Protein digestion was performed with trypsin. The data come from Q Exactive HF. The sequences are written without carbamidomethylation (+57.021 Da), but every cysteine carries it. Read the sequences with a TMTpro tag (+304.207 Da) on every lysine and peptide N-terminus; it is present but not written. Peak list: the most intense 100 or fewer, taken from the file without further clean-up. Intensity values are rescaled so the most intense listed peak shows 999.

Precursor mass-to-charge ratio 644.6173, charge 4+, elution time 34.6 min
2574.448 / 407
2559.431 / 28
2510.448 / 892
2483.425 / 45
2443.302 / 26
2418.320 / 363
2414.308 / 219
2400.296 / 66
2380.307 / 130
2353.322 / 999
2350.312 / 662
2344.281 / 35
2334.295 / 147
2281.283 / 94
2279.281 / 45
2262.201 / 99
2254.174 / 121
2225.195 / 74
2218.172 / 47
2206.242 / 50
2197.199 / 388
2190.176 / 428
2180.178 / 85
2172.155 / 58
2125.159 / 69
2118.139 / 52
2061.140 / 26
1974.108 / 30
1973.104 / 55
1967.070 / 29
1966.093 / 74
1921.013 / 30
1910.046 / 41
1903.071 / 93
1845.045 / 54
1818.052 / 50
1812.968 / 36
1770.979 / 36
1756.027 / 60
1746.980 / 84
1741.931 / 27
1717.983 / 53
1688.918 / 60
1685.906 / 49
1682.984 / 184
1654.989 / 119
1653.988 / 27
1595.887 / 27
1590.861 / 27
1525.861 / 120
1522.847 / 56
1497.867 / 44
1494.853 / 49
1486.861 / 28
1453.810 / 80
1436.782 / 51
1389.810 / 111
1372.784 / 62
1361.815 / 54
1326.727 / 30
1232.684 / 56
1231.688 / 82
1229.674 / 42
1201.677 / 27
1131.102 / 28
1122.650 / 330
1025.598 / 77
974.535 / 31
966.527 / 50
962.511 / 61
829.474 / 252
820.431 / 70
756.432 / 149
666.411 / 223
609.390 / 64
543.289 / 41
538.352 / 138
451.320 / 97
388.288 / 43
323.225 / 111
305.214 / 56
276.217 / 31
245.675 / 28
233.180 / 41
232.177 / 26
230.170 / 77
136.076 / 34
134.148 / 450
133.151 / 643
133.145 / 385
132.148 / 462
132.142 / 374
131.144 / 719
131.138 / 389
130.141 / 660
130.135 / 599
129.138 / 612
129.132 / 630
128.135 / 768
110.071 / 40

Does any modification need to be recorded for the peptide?
Yes, oxidation on M1.

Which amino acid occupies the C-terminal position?
It is lysine (K).

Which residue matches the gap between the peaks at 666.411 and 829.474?
The match is tyrosine (Y): gap 163.063, residue mass 163.063.

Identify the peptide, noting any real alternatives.
M(ox)RPDNSKPPVYGASK
Assignment confidence: fairly high

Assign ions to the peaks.
- tag reporter, 128.135
- tag reporter, 129.132
- tag reporter, 129.138
- tag reporter, 130.135
- tag reporter, 130.141
- tag reporter, 131.138
- tag reporter, 131.144
- tag reporter, 132.142
- tag reporter, 132.148
- tag reporter, 133.145
- tag reporter, 133.151
- tag reporter, 134.148
- Imm-Y, 136.076
- intact tag, 305.214
- y1+, 451.320
- y2+, 538.352
- y3+, 609.390
- y4+, 666.411
- b4-CH4SO+, 756.432
- b4+, 820.431
- y5+, 829.474
- y7+, 1025.598
- y8+, 1122.650
- b7-CH4SO+, 1389.810
- b7-NH3+, 1436.782
- b7+, 1453.810
- b8-CH4SO+, 1486.861
- b10-CH4SO+, 1682.984
- b10+, 1746.980
- y11+, 1756.027
- b12-CH4SO+, 1903.071
- b11+, 1910.046
- b12+, 1967.070
- b13-CH4SO+, 1974.108
- b14-CH4SO+, 2061.140